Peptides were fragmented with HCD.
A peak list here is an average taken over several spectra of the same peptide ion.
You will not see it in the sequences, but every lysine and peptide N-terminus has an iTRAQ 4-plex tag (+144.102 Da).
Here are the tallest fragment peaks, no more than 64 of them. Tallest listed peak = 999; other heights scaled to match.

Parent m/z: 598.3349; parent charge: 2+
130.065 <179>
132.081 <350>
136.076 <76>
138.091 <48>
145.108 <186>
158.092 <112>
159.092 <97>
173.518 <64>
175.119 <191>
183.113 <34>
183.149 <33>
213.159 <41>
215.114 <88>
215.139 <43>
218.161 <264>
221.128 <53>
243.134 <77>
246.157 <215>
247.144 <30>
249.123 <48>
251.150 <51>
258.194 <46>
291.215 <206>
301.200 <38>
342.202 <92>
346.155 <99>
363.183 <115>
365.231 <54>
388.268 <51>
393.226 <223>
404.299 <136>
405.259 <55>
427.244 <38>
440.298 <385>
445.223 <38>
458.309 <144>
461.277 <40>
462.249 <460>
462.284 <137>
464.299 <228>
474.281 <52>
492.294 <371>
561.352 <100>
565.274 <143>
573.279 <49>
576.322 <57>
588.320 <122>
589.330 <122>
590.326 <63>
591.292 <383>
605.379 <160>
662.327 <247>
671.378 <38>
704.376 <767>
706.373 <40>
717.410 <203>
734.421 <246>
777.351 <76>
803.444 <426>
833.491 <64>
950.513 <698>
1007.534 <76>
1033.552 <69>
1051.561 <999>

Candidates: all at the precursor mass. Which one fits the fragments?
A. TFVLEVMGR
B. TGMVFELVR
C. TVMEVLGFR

The answer is A, TFVLEVMGR. The number of matched b and y ions is 13 for A, 3 for B and 5 for C.

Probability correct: 99%
Peaks accounted for: 704.376 -> y6 | 950.513 -> y8 | 462.249 -> y4 | 803.444 -> y7 | 591.292 -> y5 | 492.294 -> b3 | 218.161 -> a1 | 734.421 -> b5 | 464.299 -> a3 | 393.226 -> b2 | 246.157 -> b1 | 175.119 -> y1 | 145.108 -> intact tag | 605.379 -> b4 | 589.330 -> prec-H2O^2 | 363.183 -> y3 | 158.092 -> y1-NH3 | 346.155 -> y3-NH3 | 342.202 -> internal VLE | 215.114 -> y2-NH3 | 243.134 -> internal LE | 833.491 -> b6 | 365.231 -> a2 | 474.281 -> b3-H2O | 573.279 -> y5-H2O | 215.139 -> internal LE-CO | 213.159 -> internal VL | 445.223 -> y4-NH3 | 247.144 -> internal FV